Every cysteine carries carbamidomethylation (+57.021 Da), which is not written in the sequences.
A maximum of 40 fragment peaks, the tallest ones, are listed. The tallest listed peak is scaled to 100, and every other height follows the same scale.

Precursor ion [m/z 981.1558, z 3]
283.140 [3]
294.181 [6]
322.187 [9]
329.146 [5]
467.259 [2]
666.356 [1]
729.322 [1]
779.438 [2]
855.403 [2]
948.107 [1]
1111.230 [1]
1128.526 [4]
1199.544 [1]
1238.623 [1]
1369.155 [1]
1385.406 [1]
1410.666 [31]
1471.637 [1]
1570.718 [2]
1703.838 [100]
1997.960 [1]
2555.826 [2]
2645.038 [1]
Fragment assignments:
y2 322.19
y9 1128.53
y12 1410.67
y15 1703.84
b3 329.15
b8 855.40
b13 1238.62
int(PGQ) 283.14
int(PPV) 294.18
int(PGQLA) 467.26
Sequences that fit:
1) AEQMPGQLAAAGLPPVPANSFQLESDFR (60%)

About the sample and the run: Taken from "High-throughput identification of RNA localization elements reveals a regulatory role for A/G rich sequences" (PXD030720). Taxonomy: Mus musculus. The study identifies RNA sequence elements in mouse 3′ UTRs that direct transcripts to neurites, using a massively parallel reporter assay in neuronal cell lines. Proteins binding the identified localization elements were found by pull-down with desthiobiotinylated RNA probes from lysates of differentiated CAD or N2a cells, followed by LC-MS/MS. Sample details: material: RNA pull-down eluate from differentiated neuronal cell lysate; extract: desthiobiotinylated RNA affinity purification. Proteins were cut into peptides with trypsin. Spectra were acquired on Q Exactive HF. Note that fragments of known charge are reported as if singly charged.